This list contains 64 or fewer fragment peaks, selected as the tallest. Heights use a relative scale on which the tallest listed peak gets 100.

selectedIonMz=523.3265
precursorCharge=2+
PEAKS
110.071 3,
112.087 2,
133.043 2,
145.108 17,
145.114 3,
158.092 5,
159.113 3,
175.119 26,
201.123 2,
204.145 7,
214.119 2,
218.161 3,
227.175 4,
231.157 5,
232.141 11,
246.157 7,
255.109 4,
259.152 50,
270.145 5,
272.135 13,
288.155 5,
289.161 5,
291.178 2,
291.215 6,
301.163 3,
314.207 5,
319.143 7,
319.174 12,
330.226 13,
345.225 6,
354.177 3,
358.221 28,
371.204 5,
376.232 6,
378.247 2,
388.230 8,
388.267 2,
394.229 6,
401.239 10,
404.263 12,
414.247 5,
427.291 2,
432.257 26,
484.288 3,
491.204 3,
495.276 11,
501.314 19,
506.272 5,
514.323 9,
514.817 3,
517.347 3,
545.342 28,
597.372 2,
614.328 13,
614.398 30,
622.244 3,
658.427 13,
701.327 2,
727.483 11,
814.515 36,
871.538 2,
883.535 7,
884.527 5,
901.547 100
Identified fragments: 112.087 (immonium R-NH3), 145.108 (intact tag), 158.092 (y1-NH3), 175.119 (y1), 201.123 (int SI), 204.145 (a1), 214.119 (int VN), 227.175 (int II), 232.141 (b1), 272.135 (y2-NH3), 289.161 (y2), 291.178 (a2), 301.163 (b2-H2O), 314.207 (int SII), 319.174 (b2), 371.204 (y3-NH3), 388.230 (y3), 404.263 (a3), 414.247 (b3-H2O), 427.291 (int SIII), 432.257 (b3), 484.288 (y4-NH3), 501.314 (y4), 514.323 (precursor-H2O 2+), 514.817 (precursor-NH3 2+), 517.347 (a4), 545.342 (b4), 597.372 (y5-NH3), 614.398 (y5), 658.427 (b5), 727.483 (y6), 814.515 (y7), 871.538 (b7)
Sequences that fit: {"[iTRAQ4plex]-SSIIIVNR": "secure, 99%"}
Modifications: an iTRAQ 4-plex tag on the N-terminus
Formula: C43[13C]3H84N13[15N]O13
Monoisotopic mass: 1044.6413 Da
Matched intensity: 50%
Backbone bonds with an ion: 7 of 7
From protein: 2-hydroxyacyl-CoA lyase 2 (Ilvbl, Q8BU33)
Protein positions: 368-375
Taxon: Mus musculus
Order not shown by the fragments: none

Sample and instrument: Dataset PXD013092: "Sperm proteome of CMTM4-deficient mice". The sample material stems from Mus musculus. Sample conditions: material: sperm; itraq mix: Cmtm4 knockout and wild type. Digested with trypsin. Note that the instrument was Q Exactive.